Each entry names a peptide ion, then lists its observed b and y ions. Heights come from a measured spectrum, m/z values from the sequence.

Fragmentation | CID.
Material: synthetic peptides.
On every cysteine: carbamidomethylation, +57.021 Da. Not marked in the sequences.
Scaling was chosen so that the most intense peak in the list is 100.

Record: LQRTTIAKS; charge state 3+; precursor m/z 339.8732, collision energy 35
106.050	1	y1
199.629	7	b3++
209.637	4	y4++
234.145	4	y2
242.150	6	b2
250.153	4	b4++
300.677	9	b5++
305.182	14	y3
310.684	5	y6++
357.219	2	b6++
388.735	43	y7++
392.737	1	b7++
398.251	2	b3
418.266	15	y4
452.764	100	y8++
456.785	3	b8++
519.314	3	y5
600.346	4	b5

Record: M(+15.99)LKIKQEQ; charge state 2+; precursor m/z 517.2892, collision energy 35
251.657	10	b4++
261.127	24	b2
276.119	6	y2
323.182	6	y5++
387.229	47	y6++
389.222	21	b3
404.178	19	y3
443.771	23	y7++
444.255	61	b7++
502.306	74	b4
532.273	44	y4
630.401	20	b5
645.357	100	y5
758.459	31	b6
773.452	60	y6
886.536	3	y7
887.502	40	b7

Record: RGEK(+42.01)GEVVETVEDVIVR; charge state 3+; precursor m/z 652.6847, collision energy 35
257.143	1	b4++
274.187	26	y2
343.172	1	b3
350.175	1	b6++
387.271	26	y3
399.709	7	b7++
415.243	2	y7++
449.243	13	b8++
465.766	6	y8++
486.340	10	y4
513.278	3	b4
513.764	21	b9++
530.288	5	y9++
564.288	37	b10++
570.299	3	b5
579.822	6	y10++
601.367	27	y5
613.822	43	b11++
629.356	3	y11++
678.344	28	b12++
693.877	2	y12++
699.342	8	b6
730.409	100	y6
735.857	14	b13++
785.391	62	b14++
798.410	17	b7
829.478	17	y7
841.933	95	b15++
871.962	2	y15++
891.468	76	b16++
897.479	14	b8
930.525	12	y8
1026.521	7	b9
1059.568	7	y9
1127.569	2	b10
1158.636	2	y10

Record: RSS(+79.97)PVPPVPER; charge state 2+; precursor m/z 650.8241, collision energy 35
244.140	6	b2
299.171	1	y5++
347.698	1	y6++
352.660	2	b6++
401.214	45	y3
411.139	3	b3
500.283	4	y4
508.192	3	b4
529.258	2	y9++
563.768	2	b10++
572.774	3	y10++
597.336	10	y5
607.260	78	b5
694.388	100	y6
704.313	1	b6
793.457	4	y7
801.365	1	b7
890.509	32	y8
900.434	42	b8
1126.529	10	b10
1144.540	3	y10

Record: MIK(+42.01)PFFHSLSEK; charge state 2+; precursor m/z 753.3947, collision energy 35
245.132	1	b2
276.155	1	y2
363.187	2	y3
415.237	28	b3
476.271	3	y4
512.290	1	b4
546.280	2	y9++
563.304	5	y5
631.332	37	y10++
659.359	8	b5
680.342	2	b11++
687.874	6	y11++
700.362	5	y6
806.427	2	b6
847.431	10	y7
943.486	6	b7
994.499	3	y8
1030.518	2	b8
1091.552	100	y9
1143.602	2	b9
1230.634	2	b10
1261.658	6	y10
1359.677	3	b11

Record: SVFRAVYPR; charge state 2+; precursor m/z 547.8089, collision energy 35
175.119	11	y1
187.108	5	b2
245.642	2	b4++
272.172	22	y2
334.176	2	b3
381.224	5	y6++
412.227	1	b7++
435.235	34	y3
454.759	14	y7++
490.277	23	b4
504.293	4	y8++
534.303	31	y4
561.314	7	b5
605.341	80	y5
660.383	33	b6
761.442	2	y6
823.446	100	b7
908.510	2	y7
920.499	17	b8

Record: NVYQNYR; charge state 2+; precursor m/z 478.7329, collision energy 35
214.119	19	b2
338.182	1	y2
372.177	5	y5++
377.182	7	b3
421.711	4	y6++
452.225	5	y3
505.241	2	b4
580.284	12	y4
743.347	100	y5

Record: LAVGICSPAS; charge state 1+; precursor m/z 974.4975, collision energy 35
274.140	2	y3
341.218	3	b4
361.172	5	y4
454.302	8	b5
521.202	24	y5
614.333	24	b6
634.286	6	y6
691.308	25	y7
701.365	60	b7
790.376	55	y8
798.418	9	b8
861.413	2	y9
869.455	100	b9

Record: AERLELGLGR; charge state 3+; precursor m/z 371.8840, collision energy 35
173.116	9	y3++
175.119	2	y1
201.087	16	b2
232.140	38	y2
235.640	1	b4++
258.169	34	y5++
300.161	26	b5++
345.224	25	y3
356.703	57	b6++
357.188	29	b3
385.214	16	b7++
402.246	100	y4
441.756	25	b8++
457.283	22	y8++
470.272	6	b4
515.330	26	y5
521.804	9	y9++
599.315	34	b5
644.373	2	y6
712.399	9	b6
769.420	6	b7

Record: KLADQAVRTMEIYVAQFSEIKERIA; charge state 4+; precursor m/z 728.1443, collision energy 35
359.240	4	y3
365.235	3	y6++
428.250	5	b4
429.756	1	y7++
473.272	3	y8++
488.283	9	y4
540.292	1	b14+++
546.806	6	y9++
557.805	4	b10++
563.971	1	b15+++
610.835	3	y10++
616.378	13	y5
622.327	5	b11++
627.346	3	b6
646.354	8	y11++
655.680	3	b17+++
678.869	14	b12++
684.691	3	b18+++
695.888	8	y12++
760.401	17	b13++
761.744	6	y19+++
777.420	9	y13++
785.423	5	y20+++
809.935	15	b14++
828.109	56	y21+++
833.962	5	y14++
845.453	12	b15++
851.112	3	b22+++
858.504	6	y7
866.451	14	y22+++
890.130	100	y23+++
898.483	10	y15++
903.146	3	b23+++
909.483	14	b16++
945.536	13	y8
983.563	3	b9
1014.527	3	y17++
1026.533	1	b18++
1091.054	5	b19++
1092.605	12	y9
1147.596	3	b20++
1220.663	3	y10
1291.700	3	y11